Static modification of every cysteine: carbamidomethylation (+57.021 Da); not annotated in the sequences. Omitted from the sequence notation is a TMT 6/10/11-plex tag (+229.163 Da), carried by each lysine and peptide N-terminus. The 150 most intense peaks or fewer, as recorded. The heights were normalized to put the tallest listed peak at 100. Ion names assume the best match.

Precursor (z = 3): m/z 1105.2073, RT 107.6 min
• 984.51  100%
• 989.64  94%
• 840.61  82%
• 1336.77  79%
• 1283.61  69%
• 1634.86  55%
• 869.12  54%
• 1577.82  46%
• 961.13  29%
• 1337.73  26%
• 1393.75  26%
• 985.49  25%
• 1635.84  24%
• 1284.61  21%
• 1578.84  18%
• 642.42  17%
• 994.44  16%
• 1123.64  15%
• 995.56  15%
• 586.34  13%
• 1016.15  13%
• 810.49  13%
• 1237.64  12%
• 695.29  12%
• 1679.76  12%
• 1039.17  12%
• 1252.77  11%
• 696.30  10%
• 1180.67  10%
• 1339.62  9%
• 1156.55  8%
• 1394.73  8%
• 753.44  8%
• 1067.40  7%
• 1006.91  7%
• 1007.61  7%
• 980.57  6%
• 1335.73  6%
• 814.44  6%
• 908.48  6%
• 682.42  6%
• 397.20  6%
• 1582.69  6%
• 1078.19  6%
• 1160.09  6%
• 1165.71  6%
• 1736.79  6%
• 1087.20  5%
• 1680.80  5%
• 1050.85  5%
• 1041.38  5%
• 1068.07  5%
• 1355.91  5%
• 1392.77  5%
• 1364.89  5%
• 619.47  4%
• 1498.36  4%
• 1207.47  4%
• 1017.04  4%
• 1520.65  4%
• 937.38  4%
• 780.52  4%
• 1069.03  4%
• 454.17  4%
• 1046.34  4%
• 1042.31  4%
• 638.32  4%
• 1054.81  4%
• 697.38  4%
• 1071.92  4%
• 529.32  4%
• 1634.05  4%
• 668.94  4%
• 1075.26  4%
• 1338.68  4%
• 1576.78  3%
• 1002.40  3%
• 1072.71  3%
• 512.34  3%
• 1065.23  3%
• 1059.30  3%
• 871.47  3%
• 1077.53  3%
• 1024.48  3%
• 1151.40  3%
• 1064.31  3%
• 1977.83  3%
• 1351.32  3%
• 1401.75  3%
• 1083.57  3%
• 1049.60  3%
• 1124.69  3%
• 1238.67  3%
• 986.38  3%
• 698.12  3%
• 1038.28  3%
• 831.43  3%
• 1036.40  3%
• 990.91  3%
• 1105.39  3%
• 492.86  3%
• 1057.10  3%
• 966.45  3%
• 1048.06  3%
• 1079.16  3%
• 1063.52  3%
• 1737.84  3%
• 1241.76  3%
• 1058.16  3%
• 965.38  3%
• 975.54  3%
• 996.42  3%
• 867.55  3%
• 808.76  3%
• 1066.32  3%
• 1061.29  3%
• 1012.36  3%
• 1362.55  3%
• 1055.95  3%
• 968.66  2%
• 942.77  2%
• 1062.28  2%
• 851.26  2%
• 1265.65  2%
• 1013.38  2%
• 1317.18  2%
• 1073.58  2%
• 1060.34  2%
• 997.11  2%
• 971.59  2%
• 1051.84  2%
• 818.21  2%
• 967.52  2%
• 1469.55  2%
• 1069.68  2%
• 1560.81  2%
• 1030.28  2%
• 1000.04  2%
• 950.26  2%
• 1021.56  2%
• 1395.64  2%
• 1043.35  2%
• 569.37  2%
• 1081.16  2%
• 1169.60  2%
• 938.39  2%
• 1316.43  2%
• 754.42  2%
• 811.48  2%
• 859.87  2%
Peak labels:
ion	m/z
y5	529.32
b4	569.37
y6	586.34
y13++	642.42
b5	682.42
b6	810.49
b6 M+1	811.48
y8	814.44
y17++	840.61
b7	867.55
y18++	869.12
y9	871.47
y20++	961.13
y10-H2O	966.45
y10	984.51
y10 M+1	985.49
y21++	989.64
b20++	1016.15
y22++	1039.17
b9	1123.64
b9 M+1	1124.69
b23-H2O++	1156.55
y25++	1160.09
b10	1180.67
b11	1237.64
b11 M+1	1238.67
y27++	1252.77
y13-H2O	1265.65
y13	1283.61
y13 M+1	1284.61
b12	1336.77
b12 M+1	1337.73
b13	1393.75
y30++	1401.75
b15-NH3	1560.81
b15	1577.82
b15 M+1	1578.84
y16	1582.69
b16	1634.86
b16 M+1	1635.84
y17	1679.76
y17 M+1	1680.80
y18	1736.79
y18 M+1	1737.84
y21	1977.83
Candidate peptides:
1) GPQGLQGQQGGVGP[Oxidation]AGPP[Oxidation]GEP[Oxidation]GEP[Oxidation]GPMGPIGSR	70%

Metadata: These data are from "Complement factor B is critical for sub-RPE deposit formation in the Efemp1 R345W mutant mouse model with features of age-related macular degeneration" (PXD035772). Taxon: Mus musculus. enzyme=trypsin. The spectra come from Orbitrap Fusion Lumos, and fragmentation was by CID. The fragment scans are low resolution (about ±0.5 m/z).